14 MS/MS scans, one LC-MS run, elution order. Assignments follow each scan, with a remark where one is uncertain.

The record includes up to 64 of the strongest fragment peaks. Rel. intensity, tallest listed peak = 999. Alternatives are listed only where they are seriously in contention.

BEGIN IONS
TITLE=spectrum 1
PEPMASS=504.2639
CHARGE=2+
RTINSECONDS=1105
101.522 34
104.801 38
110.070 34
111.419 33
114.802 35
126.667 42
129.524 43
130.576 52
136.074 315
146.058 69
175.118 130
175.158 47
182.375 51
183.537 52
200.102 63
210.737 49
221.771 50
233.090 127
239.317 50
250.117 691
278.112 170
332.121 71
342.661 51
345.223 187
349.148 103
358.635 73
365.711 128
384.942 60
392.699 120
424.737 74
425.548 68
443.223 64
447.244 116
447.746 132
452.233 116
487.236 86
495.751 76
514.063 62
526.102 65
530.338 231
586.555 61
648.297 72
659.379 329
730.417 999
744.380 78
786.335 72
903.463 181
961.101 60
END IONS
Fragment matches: 175.118 (y1 +R) | 345.223 (y3 +GI) | 530.338 (y4 +K(+57.02)) | 659.379 (y5 +E) | 730.417 (y6 +A) | 365.711 (y6++) | 447.244 (y7++ +Y) | 278.112 (b2 +NY) | 349.148 (b3 +A) | 332.121 (b3-NH3) | 250.117 (a2) | 495.751 (parent-NH3++) | 443.223 (AEK(+57.02)G internal) | 136.074 (immonium Y) | 447.746 (y7++ iso1)
Potential peptides:
* NYAEK(+57.02)GIR, probability 75%
* another sequence or form, probability 25%

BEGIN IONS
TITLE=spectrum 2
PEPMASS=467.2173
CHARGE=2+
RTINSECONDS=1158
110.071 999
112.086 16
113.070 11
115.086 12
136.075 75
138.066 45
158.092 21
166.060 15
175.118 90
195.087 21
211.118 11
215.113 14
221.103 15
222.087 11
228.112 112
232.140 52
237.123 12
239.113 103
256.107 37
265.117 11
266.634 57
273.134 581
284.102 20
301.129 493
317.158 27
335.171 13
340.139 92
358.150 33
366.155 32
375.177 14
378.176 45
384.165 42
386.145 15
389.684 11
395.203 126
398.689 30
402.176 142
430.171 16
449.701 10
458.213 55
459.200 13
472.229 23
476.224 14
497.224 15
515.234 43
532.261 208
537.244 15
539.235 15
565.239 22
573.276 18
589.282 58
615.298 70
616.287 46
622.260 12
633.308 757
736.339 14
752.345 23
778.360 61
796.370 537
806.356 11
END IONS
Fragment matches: 175.118 (y1 +R) | 232.140 (y2 +G) | 395.203 (y3 +Y) | 532.261 (y4 +H) | 266.634 (y4++) | 633.308 (y5 +T) | 317.158 (y5++) | 796.370 (y6 +Y) | 398.689 (y6++) | 301.129 (b2 +HY) | 402.176 (b3 +T) | 539.235 (b4 +H) | 158.092 (y1-NH3) | 215.113 (y2-NH3) | 378.176 (y3-NH3) | 515.234 (y4-NH3) | 615.298 (y5-H2O) | 616.287 (y5-NH3) | 778.360 (y6-H2O) | 389.684 (y6-H2O++) | 384.165 (b3-H2O) | 273.134 (a2) | 458.213 (parent-H2O++) | 211.118 (TH-CO internal) | 221.103 (TH-H2O internal) | 237.123 (YT-CO internal) | 239.113 (TH internal) | 265.117 (YT internal) | 358.150 (HYG internal) | 459.200 (THYG internal) | 565.239 (YTHY internal) | 110.071 (immonium H) | 112.086 (immonium R-NH3) | 136.075 (immonium Y)
Potential peptides:
* HYTHYGR, probability 99%
Intensity explained: 88%; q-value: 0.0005; Protein's organism: Flavobacterium johnsoniae

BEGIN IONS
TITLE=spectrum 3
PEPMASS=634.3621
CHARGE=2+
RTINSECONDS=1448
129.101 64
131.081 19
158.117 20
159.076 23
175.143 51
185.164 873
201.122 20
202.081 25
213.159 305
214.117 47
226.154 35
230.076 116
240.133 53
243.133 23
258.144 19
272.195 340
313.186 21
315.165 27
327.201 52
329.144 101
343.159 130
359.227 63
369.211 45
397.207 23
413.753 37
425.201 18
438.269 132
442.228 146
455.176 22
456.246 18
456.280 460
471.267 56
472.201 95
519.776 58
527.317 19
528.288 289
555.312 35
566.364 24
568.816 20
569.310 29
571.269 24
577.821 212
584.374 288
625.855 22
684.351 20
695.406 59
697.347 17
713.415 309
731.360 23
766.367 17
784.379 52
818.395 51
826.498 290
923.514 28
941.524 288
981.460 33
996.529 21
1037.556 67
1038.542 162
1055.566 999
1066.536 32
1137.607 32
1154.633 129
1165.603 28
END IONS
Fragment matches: none
Potential peptides: unassigned

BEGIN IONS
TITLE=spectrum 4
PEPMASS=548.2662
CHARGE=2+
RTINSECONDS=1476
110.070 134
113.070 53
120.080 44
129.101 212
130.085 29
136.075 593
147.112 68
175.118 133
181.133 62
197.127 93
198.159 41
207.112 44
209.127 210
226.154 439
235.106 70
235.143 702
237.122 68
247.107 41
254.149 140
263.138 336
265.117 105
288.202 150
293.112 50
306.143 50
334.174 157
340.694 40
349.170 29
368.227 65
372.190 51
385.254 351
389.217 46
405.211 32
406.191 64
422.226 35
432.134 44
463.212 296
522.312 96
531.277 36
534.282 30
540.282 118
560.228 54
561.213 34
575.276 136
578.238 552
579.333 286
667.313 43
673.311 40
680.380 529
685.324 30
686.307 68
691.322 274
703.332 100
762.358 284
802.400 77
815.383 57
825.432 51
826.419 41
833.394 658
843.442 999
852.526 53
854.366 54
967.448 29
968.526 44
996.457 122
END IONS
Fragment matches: 147.112 (y1 +K) | 349.170 (y3 +SD) | 406.191 (y4 +G) | 463.212 (y5 +G) | 578.238 (y6 +N(+0.98)) | 691.322 (y7 +L) | 762.358 (y8 +A) | 833.394 (y9 +A) | 996.457 (y10 +Y) | 263.138 (b2 +VY) | 334.174 (b3 +A) | 405.211 (b4 +A) | 129.101 (y1-H2O) | 130.085 (y1-NH3) | 560.228 (y6-H2O) | 561.213 (y6-NH3) | 815.383 (y9-H2O) | 673.311 (b7-NH3) | 235.143 (a2) | 207.112 (YA-CO internal) | 235.106 (YA internal) | 306.143 (YAA internal) | 136.075 (immonium Y)
Potential peptides:
* VYAALN(+0.98)GGSDK, probability 99%
Intensity explained: 48%; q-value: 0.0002; Protein's organism: Flavobacterium johnsoniae

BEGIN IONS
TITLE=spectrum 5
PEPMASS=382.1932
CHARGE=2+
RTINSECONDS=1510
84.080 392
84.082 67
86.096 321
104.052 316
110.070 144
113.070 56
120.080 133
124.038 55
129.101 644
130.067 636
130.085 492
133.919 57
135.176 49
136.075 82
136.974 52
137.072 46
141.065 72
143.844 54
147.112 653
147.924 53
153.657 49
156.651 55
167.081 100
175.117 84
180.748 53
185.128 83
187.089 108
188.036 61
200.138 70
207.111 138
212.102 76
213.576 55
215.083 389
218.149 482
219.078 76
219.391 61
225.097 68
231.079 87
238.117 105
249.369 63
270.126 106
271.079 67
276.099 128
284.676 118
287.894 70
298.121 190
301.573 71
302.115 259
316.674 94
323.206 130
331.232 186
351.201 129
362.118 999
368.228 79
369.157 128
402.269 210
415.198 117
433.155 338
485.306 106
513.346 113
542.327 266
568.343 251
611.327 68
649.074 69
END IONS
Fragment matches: 147.112 (y1 +K) | 218.149 (y2 +A) | 331.232 (y3 +L) | 402.269 (y4 +A) | 215.083 (b2 +(+26.02)-MG) | 362.118 (b3 +M(+15.99)) | 433.155 (b4 +A) | 129.101 (y1-H2O) | 130.085 (y1-NH3) | 200.138 (y2-H2O) | 485.306 (y5-CH4SO) | 542.327 (y6-CH4SO) | 298.121 (b3-CH4SO) | 369.157 (b4-CH4SO) | 130.067 (a1) | 187.089 (a2) | 185.128 (AL internal) | 219.078 (M(+15.99)A internal) | 276.099 (GM(+15.99)A internal) | 84.080 (immonium K-NH3) | 86.096 (immonium L/I) | 104.052 (immonium M)
Potential peptides:
* (+26.02)-MGM(+15.99)ALAK, probability 55%
* (+26.02)-M(+15.99)GMALAK, probability 35%
Localization is not certain.
Protein's organism: Flavobacterium johnsoniae

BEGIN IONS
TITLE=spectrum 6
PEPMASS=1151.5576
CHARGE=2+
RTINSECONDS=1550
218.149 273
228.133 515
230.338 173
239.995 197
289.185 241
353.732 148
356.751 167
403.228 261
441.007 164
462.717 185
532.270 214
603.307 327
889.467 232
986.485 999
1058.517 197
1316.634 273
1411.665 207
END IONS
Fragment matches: 218.149 (y2 +AK) | 289.185 (y3 +A) | 403.228 (y4 +N) | 532.270 (y5 +E) | 603.307 (y6 +A) | 1316.634 (y13) | 228.133 (b2 +VQ) | 986.485 (b9)
Potential peptides:
* VQLESASRN(+0.98)AQANSEIAENAAK, probability 90%
Intensity explained: 65%; Protein's organism: Flavobacterium johnsoniae

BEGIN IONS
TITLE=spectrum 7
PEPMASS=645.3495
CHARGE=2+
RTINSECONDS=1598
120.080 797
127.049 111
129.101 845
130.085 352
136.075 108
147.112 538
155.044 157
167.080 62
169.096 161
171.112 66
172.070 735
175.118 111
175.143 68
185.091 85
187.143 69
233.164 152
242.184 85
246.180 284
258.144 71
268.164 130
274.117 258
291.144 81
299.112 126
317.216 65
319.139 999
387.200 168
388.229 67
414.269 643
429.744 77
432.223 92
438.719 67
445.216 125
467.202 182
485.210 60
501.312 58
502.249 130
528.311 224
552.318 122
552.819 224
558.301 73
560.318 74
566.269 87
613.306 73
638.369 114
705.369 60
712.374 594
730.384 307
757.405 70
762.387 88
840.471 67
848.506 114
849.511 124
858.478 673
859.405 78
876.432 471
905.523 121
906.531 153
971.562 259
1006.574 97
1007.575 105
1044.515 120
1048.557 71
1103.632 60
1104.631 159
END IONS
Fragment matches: 147.112 (y1 +K) | 246.180 (y2 +V) | 317.216 (y3 +A) | 414.269 (y4 +P) | 528.311 (y5 +N) | 730.384 (y6 +W(+15.99)) | 858.478 (y7 +K) | 429.744 (y7++) | 971.562 (y8 +I) | 172.070 (b2 +GN) | 319.139 (b3 +F) | 432.223 (b4 +I) | 560.318 (b5 +K) | 762.387 (b6 +W(+15.99)) | 876.432 (b7 +N) | 438.719 (b7++) | 1044.515 (b9 +PA) | 129.101 (y1-H2O) | 130.085 (y1-NH3) | 155.044 (b2-NH3) | 859.405 (b7-NH3) | 291.144 (a3) | 169.096 (PA internal) | 171.112 (AV internal) | 242.184 (IK internal) | 268.164 (PAV internal) | 445.216 (KW(+15.99)N internal) | 485.210 (W(+15.99)NPA internal) | 558.301 (IKW(+15.99)N internal) | 120.080 (immonium F)
Potential peptides:
* GNFIKW(+15.99)NPAVK, probability 90%
Intensity explained: 67%; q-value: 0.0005; Protein's organism: Flavobacterium johnsoniae

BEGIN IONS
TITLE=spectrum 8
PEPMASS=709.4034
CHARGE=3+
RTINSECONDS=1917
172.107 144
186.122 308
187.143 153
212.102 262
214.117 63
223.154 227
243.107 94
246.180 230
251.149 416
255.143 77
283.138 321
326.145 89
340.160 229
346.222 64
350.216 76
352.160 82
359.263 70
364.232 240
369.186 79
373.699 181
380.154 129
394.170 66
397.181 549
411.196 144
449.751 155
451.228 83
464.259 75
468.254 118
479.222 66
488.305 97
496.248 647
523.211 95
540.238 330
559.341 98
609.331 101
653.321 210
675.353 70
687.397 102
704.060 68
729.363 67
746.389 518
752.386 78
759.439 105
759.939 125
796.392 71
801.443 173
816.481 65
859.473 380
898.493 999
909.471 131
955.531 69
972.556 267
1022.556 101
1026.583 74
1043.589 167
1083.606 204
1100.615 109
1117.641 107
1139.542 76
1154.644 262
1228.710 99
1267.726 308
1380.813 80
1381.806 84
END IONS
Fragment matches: 246.180 (y2 +VK) | 359.263 (y3 +I) | 488.305 (y4 +E) | 559.341 (y5 +A) | 687.397 (y6 +Q) | 801.443 (y7 +N) | 898.493 (y8 +P) | 449.751 (y8++) | 1026.583 (y9 +K) | 1083.606 (y10 +G) | 1154.644 (y11 +A) | 1267.726 (y12 +L) | 1380.813 (y13 +I) | 759.439 (y14++ +H) | 283.138 (b3 +(+26.02)-AGQ) | 397.181 (b4 +N) | 496.248 (b5 +V) | 609.331 (b6 +L) | 746.389 (b7 +H) | 373.699 (b7++) | 859.473 (b8 +I) | 972.556 (b9 +L) | 1043.589 (b10 +A) | 1100.615 (b11 +G) | 1228.710 (b12 +K) | 380.154 (b4-NH3) | 479.222 (b5-NH3) | 729.363 (b7-NH3) | 955.531 (b9-NH3) | 255.143 (a3) | 369.186 (a4) | 468.254 (a5) | 186.122 (GK internal) | 212.102 (PN internal) | 214.117 (NV internal) | 223.154 (LH-CO internal) | 243.107 (QN internal) | 251.149 (LH internal) | 340.160 (PNQ internal) | 350.216 (VLH internal) | 364.232 (LHI internal) | 411.196 (PNQA internal) | 464.259 (NVLH internal) | 540.238 (PNQAE internal) | 653.321 (PNQAEI internal) | 759.939 (y14++ iso1) | 1381.806 (y13 iso1)
Potential peptides:
* (+26.02)-AGQNVLHILAGKPNQAEIVK, probability 80%
* another sequence or form, probability 20%

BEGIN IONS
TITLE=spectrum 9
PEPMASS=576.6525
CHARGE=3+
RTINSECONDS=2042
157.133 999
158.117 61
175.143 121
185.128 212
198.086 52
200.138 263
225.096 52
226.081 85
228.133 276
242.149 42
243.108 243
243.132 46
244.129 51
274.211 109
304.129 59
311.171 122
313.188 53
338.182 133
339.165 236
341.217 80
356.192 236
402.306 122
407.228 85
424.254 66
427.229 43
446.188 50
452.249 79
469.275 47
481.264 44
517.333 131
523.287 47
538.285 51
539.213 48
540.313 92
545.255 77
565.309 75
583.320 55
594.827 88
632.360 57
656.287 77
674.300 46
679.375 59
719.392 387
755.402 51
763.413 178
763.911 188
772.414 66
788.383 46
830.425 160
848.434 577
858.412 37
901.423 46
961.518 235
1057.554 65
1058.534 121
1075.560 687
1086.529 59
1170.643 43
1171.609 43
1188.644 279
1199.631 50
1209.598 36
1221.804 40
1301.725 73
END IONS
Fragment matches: none
Potential peptides: no peptide assigned

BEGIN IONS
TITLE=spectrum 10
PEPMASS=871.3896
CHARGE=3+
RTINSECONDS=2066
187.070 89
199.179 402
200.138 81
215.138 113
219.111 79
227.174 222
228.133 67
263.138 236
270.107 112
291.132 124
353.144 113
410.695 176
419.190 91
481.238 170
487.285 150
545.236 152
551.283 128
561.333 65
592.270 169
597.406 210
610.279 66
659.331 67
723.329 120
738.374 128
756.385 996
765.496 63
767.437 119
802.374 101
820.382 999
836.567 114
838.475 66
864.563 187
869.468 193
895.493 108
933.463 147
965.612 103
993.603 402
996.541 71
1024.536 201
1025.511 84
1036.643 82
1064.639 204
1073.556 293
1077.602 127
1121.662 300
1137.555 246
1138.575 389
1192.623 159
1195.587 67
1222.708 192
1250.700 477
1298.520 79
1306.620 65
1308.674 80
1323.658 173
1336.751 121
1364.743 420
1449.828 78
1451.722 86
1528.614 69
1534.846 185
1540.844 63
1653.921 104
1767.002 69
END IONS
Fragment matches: none
Potential peptides: unidentified

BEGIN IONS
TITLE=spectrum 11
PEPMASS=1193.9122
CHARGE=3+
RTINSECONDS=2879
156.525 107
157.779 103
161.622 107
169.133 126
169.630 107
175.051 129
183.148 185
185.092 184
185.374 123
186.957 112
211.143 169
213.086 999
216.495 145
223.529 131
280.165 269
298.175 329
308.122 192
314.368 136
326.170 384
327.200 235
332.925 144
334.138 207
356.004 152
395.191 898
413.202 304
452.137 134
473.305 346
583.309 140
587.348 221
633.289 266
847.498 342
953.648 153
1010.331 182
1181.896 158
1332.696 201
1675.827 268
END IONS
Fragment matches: 473.305 (y4) | 587.348 (y5 +N) | 847.498 (y7 +FL) | 1675.827 (y14) | 213.086 (b2 +(+26.02)-EG) | 326.170 (b3 +I) | 413.202 (b4 +S) | 633.289 (b6 +YG) | 395.191 (b4-H2O) | 185.092 (a2) | 298.175 (a3) | 183.148 (IP-CO internal) | 211.143 (IP internal) | 308.122 (SYG internal) | 327.200 (PTK internal) | 334.138 (FAD internal)
Potential peptides:
* (+26.02)-EGISYGAGSFADIPITNNAASWSYYAFLNPTKK, probability 40%
* another sequence or form, probability 60%

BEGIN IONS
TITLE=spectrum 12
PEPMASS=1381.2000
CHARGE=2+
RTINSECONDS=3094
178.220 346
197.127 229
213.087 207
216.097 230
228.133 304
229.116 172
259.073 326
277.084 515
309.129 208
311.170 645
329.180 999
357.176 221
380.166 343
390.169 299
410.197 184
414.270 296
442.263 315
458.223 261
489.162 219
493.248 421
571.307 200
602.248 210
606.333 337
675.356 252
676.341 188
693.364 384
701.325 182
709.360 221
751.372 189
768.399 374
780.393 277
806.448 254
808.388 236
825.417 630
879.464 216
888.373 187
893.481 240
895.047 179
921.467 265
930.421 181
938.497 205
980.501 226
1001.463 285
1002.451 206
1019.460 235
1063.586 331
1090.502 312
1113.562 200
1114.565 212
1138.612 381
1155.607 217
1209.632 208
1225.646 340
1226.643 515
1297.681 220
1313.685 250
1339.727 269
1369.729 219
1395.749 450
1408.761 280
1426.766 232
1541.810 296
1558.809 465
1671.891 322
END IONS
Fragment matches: 768.399 (y7) | 825.417 (y8 +G) | 938.497 (y9 +L) | 1138.612 (y11 +SL) | 1225.646 (y12 +S) | 1395.749 (y14 +GL) | 1558.809 (y15 +Y) | 1671.891 (y16 +I) | 329.180 (b3 +ITN) | 442.263 (b4 +L) | 571.307 (b5 +E) | 1019.460 (b9) | 1090.502 (b10 +A) | 228.133 (y2-H2O) | 229.116 (y2-NH3) | 751.372 (y7-NH3) | 808.388 (y8-NH3) | 921.467 (y9-NH3) | 197.127 (b2-H2O) | 311.170 (b3-H2O) | 930.421 (b8-H2O) | 1001.463 (b9-H2O) | 414.270 (a4) | 216.097 (TN internal) | 259.073 (EM(+15.99)-H2O internal) | 277.084 (EM(+15.99) internal) | 309.129 (GHN internal) | 357.176 (NLE internal) | 380.166 (GHNA internal) | 390.169 (LEM(+15.99) internal) | 458.223 (TNLE internal) | 1226.643 (y12 iso1)
Potential peptides:
* ITNLEM(+15.99)ETAAIYGLSSLLGHNALSLN, probability 90%
Intensity explained: 58%; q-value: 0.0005; Protein's organism: Flavobacterium johnsoniae

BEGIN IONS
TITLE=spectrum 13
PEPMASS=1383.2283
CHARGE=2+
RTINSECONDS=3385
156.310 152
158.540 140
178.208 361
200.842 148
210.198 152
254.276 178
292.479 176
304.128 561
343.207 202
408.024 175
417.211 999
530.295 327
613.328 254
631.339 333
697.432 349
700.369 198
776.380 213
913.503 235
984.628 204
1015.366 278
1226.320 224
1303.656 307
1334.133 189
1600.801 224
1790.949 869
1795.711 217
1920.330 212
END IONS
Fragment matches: 343.207 (y3 +PAR) | 697.432 (y6 +QII) | 913.503 (y8 +TD) | 1790.949 (y16) | 304.128 (b2 +(+42.01)-FN) | 417.211 (b3 +I) | 530.295 (b4 +L) | 631.339 (b5 +T) | 613.328 (b5-H2O) | 700.369 (b6-H2O)
Potential peptides:
* (+42.01)-FNILTSSAVPLPIENVDTDQIIPAR, probability 40%
* another sequence or form, probability 60%

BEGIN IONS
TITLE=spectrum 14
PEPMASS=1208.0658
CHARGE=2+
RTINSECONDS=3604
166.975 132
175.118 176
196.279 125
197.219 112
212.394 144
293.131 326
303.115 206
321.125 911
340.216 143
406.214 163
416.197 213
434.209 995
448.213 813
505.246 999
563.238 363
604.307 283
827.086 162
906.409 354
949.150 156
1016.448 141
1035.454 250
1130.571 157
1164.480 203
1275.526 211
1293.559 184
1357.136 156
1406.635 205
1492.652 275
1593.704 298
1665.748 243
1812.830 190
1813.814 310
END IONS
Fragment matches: 175.118 (y1 +R) | 448.213 (y4 +GSE) | 563.238 (y5 +D) | 906.409 (y8 +TLE) | 1035.454 (y9 +E) | 1164.480 (y10 +E) | 1492.652 (y13 +SLQ) | 1593.704 (y14 +T) | 321.125 (b2 +(+26.02)-M(+15.99)F) | 434.209 (b3 +L) | 505.246 (b4 +A) | 604.307 (b5 +V) | 1275.526 (y11-NH3) | 303.115 (b2-H2O) | 416.197 (b3-H2O) | 293.131 (a2) | 406.214 (a3)
Potential peptides:
* (+26.02)-M(+15.99)FLAVFATSLQEETLEDGSER, probability 85%
* another sequence or form, probability 15%
Intensity explained: 73%; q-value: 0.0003; Protein's organism: Flavobacterium johnsoniae

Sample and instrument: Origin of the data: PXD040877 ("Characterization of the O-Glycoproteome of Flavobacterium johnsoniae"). The sample under study is from Flavobacterium johnsoniae UW101. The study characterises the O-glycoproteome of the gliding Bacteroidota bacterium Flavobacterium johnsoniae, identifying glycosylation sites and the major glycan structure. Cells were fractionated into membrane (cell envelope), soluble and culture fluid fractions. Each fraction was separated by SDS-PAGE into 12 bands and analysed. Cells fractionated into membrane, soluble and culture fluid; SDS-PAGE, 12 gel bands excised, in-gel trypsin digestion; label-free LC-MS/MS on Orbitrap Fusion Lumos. The sample: strain: UW101; material: soluble fraction; extract: SDS-PAGE gel bands, trypsin digest. Digest: trypsin. Measurements were performed with Orbitrap Fusion Lumos as the instrument.